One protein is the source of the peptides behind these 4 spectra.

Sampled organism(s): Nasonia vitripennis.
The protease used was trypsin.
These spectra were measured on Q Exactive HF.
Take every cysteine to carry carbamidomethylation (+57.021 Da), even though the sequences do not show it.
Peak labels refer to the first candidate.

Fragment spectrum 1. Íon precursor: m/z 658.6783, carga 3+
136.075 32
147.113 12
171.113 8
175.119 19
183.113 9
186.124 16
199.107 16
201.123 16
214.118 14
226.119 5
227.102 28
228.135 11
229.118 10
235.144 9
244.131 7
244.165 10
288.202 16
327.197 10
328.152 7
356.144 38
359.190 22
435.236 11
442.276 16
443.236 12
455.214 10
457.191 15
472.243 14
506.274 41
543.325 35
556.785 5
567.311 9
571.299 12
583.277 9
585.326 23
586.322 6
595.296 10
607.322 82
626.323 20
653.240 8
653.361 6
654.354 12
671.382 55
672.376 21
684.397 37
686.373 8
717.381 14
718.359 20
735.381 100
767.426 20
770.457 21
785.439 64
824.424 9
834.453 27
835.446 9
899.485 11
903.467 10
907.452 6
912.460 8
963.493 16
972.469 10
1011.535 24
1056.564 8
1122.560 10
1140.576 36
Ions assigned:
m/z 171.11: TP-CO internal
m/z 175.12: y1
m/z 199.11: TP internal
m/z 201.12: a2
m/z 227.10: PE internal
m/z 228.14: VQ internal
m/z 229.12: b2
m/z 244.13: DK internal
m/z 288.20: y2
m/z 328.15: TPE internal
m/z 356.14: PEE internal
m/z 359.19: y6-H2O²⁺
m/z 435.24: y3
m/z 442.28: y4-CH4SO
m/z 455.21: b4-NH3
m/z 457.19: TPEE internal
m/z 472.24: b4
m/z 506.27: y4
m/z 543.33: y5-CH4SO
m/z 567.31: b5-H2O
m/z 585.33: b5
m/z 595.30: y10²⁺
m/z 607.32: y5
m/z 671.38: y6-CH4SO
m/z 684.40: b6
m/z 718.36: y6-NH3
m/z 735.38: y6
m/z 767.43: b7-H2O
m/z 785.44: b7
m/z 834.45: y7
m/z 963.49: y8
m/z 1011.54: b9
m/z 1122.56: b10-H2O
m/z 1140.58: b10
ID: LDDKIVTPEEVQTAM(ox)LR
Posterior probability: 0.99

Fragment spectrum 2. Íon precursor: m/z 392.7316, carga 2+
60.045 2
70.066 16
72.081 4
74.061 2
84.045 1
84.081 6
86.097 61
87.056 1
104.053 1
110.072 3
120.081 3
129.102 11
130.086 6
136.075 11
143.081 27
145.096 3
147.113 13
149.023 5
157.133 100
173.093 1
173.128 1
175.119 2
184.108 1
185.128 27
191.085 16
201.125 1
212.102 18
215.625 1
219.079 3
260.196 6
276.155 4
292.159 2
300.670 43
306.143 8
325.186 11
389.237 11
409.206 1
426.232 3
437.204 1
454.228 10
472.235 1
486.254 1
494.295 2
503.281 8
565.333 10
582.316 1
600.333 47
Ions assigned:
m/z 70.07: imm(P)
m/z 84.05: imm(E-H2O)
m/z 84.08: imm(K-NH3)
m/z 86.10: imm(L/I)
m/z 87.06: imm(N)
m/z 129.10: y1-H2O
m/z 130.09: y1-NH3
m/z 147.11: y1
m/z 157.13: a2
m/z 184.11: PN-CO internal
m/z 185.13: b2
m/z 212.10: PN internal
m/z 276.16: y2
m/z 292.16: y5-NH3²⁺
m/z 300.67: y5²⁺
m/z 325.19: LPN internal
m/z 389.24: y3
m/z 454.23: PNLE internal
m/z 486.25: y4-NH3
m/z 503.28: y4
m/z 600.33: y5
ID: ALPNLEK
Posterior probability: 0.99

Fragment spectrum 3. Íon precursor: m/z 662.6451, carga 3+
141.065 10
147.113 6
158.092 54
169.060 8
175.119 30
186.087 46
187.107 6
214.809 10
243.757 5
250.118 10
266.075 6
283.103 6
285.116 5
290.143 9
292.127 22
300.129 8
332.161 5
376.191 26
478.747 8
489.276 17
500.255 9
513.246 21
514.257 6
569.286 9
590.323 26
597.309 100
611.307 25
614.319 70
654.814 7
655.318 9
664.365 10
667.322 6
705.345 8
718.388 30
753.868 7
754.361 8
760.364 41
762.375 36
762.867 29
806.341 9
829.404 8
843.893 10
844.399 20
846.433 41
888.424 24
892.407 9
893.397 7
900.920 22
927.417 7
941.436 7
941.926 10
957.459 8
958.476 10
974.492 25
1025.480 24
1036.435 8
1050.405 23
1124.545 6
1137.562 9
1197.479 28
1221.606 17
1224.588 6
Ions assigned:
m/z 158.09: a2
m/z 169.06: b2-NH3
m/z 175.12: y1
m/z 186.09: b2
m/z 283.10: b3-NH3
m/z 292.13: QY internal
m/z 300.13: b3
m/z 500.26: y4
m/z 513.25: y8²⁺
m/z 597.31: y5
m/z 611.31: y10²⁺
m/z 654.81: y11²⁺
m/z 655.32: y11²⁺ M+1
m/z 705.35: y12²⁺
m/z 760.36: y6
m/z 762.38: y13²⁺
m/z 843.89: y14²⁺
m/z 844.40: y14²⁺ M+1
m/z 888.42: y7
m/z 892.41: y15-NH3²⁺
m/z 900.92: y15²⁺
m/z 927.42: y16-H2O²⁺
m/z 1025.48: y8
m/z 1124.55: y9
m/z 1221.61: y10
ID: NANYNTSPVHQYPPNNR
Posterior probability: 0.99

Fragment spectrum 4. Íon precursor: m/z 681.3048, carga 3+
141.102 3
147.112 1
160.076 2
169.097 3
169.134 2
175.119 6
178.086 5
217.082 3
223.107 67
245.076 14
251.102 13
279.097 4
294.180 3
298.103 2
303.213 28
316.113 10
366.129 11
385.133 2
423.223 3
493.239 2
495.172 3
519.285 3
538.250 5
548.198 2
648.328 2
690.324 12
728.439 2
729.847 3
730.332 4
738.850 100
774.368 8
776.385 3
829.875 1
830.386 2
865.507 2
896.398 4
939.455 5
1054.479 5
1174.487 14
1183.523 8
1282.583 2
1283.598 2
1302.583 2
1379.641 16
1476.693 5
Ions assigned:
m/z 141.10: AP-CO internal
m/z 169.10: AP internal
m/z 175.12: y1
m/z 217.08: TD internal
m/z 223.11: a2
m/z 245.08: DE internal
m/z 251.10: b2
m/z 279.10: YD internal
m/z 294.18: PPV internal
m/z 298.10: DEA-H2O internal
m/z 303.21: y2
m/z 316.11: DEA internal
m/z 366.13: b3
m/z 423.22: PPVE internal
m/z 495.17: b4
m/z 519.29: y4
m/z 538.25: PPVED internal
m/z 548.20: b5-H2O
m/z 648.33: y5
m/z 690.32: y11²⁺
m/z 729.85: y12-H2O²⁺
m/z 730.33: y12-NH3²⁺
m/z 738.85: y12²⁺
m/z 774.37: y13²⁺
m/z 776.39: y6
m/z 896.40: y15²⁺
m/z 939.46: y7
m/z 1054.48: y8
m/z 1183.52: y9
m/z 1282.58: y10
m/z 1379.64: y11
m/z 1476.69: y12
ID: SYDEAPPVEDYQETDKR
Posterior probability: 0.99

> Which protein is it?
Protein tilB homolog (100118264, A0A7M7LJ51).

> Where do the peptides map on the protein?
ALPNLEK (113-119), LDDKIVTPEEVQTAMLR (120-136), SYDEAPPVEDYQETDKR (188-204), NANYNTSPVHQYPPNNR (205-221).

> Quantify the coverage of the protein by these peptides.
15%, that is 58 of 389 residues.